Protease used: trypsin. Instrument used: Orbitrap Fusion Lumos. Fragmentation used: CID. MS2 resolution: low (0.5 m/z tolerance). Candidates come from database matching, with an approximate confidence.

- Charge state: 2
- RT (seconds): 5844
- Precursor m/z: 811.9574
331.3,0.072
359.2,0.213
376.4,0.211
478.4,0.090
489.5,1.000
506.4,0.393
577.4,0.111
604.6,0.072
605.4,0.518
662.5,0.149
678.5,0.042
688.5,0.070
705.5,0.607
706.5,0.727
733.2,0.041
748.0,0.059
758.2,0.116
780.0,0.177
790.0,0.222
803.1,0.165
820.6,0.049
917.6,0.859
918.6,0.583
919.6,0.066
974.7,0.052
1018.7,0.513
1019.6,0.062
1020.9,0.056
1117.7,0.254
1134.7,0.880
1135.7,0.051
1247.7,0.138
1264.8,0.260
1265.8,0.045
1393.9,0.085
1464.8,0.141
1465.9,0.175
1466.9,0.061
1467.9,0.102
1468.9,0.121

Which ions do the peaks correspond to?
[(376.4, "y(1)"), (489.5, "y(2)"), (604.6, "y(3)"), (705.5, "y(4)"), (820.6, "y(5)"), (917.6, "y(6)"), (1018.7, "y(7)"), (1117.7, "y(8)"), (1264.8, "y(9)"), (359.2, "b(1)"), (506.4, "b(2)"), (605.4, "b(3)"), (706.5, "b(4)"), (1019.6, "b(7)"), (1134.7, "b(8)"), (1247.7, "b(9)"), (331.3, "a(1)"), (478.4, "a(2)"), (577.4, "a(3)"), (678.5, "a(4)"), (803.1, "precursor-H2O^2"), (1135.7, "b(8) 13C"), (1265.8, "y(9) 13C")]

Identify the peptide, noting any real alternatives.
1. [TMT6plex]-EFVTPDTDIK[TMT6plex] 99%